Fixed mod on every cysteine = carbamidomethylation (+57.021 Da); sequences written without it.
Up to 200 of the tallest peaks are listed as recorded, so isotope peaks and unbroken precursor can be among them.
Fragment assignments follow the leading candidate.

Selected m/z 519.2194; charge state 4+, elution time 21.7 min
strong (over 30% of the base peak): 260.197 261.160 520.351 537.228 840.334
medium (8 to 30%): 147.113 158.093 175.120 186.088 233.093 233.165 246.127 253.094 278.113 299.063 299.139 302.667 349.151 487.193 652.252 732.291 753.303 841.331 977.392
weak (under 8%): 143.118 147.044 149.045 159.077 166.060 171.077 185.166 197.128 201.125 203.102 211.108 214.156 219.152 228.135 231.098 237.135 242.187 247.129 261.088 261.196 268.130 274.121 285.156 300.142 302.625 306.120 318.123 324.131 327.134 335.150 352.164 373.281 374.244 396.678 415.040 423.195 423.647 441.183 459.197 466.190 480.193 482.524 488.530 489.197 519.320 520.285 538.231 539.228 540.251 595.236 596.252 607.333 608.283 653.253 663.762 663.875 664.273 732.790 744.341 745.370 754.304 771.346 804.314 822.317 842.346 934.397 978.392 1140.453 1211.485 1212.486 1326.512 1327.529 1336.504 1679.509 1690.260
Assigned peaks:
* 175.120 = y1
* 335.150 = y2
* 466.190 = y3
* 537.228 = y4
* 652.252 = y5
* 753.303 = y6
* 840.334 = y7
* 977.392 = y8
* 489.197 = y8^2
* 1140.453 = y9
* 1211.485 = y10
* 1326.512 = y11
* 663.762 = y11^2
* 732.291 = y12^2
* 488.530 = y12^3
* 327.134 = b2
* 441.183 = b3
* 934.397 = b8
* 158.093 = y1-NH3
* 318.123 = y2-NH3
* 822.317 = y7-H2O
* 480.193 = y8-H2O^2
* 459.197 = b8-NH3^2
* 299.139 = a2
* 285.156 = internal NAV
* 324.131 = internal HDA
* 349.151 = internal YNA
* 423.195 = internal AVHD
* 487.193 = internal HDAY
* 300.142 = a2 M+1
* 538.231 = y4 M+1
* 653.253 = y5 M+1
* 732.790 = y12^2 M+1
* 754.304 = y6 M+1
* 841.331 = y7 M+1
* 978.392 = y8 M+1
* 1212.486 = y10 M+1
Candidate sequences:
* YYNAVHDAYHSTDAMCR - near certain, 99%
Molecular formula: C88H124N26O29S2
Monoisotopic mass: 2072.8469 Da
Precursor mass error: +0.8 ppm
Share of listed intensity explained: 40%
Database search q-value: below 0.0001
Protein match: Sorting nexin 6 (EmuJ_000380100, A0A068Y2L7)
Species: Echinococcus multilocularis

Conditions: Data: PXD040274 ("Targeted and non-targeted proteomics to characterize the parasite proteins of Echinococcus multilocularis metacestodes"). This one is from Echinococcus multilocularis. Recorded for this sample: material: metacestode vesicle tissue; method: nanoLC C18, Q Exactive, data-dependent label-free. The digest was prepared with trypsin. Fragmentation: HCD.